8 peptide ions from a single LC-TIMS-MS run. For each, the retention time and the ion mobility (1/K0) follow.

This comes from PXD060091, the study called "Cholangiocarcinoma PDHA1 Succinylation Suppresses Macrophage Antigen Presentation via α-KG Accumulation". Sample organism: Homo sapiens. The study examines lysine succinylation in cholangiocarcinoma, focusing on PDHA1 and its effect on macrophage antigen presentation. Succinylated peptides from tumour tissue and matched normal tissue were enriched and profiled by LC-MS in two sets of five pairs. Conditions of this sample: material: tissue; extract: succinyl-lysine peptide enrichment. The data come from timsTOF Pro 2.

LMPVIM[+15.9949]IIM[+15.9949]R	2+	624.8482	50.7	0.943
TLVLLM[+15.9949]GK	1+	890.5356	32.0	1.126
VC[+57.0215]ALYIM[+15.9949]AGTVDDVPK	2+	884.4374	40.7	1.104
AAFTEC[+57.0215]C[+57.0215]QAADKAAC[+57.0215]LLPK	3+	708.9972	36.1	0.972
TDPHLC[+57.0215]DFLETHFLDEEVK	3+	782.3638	50.8	0.951
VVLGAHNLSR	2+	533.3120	14.1	0.907
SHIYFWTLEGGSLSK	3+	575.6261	45.9	0.836
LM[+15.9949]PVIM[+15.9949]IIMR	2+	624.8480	50.2	0.922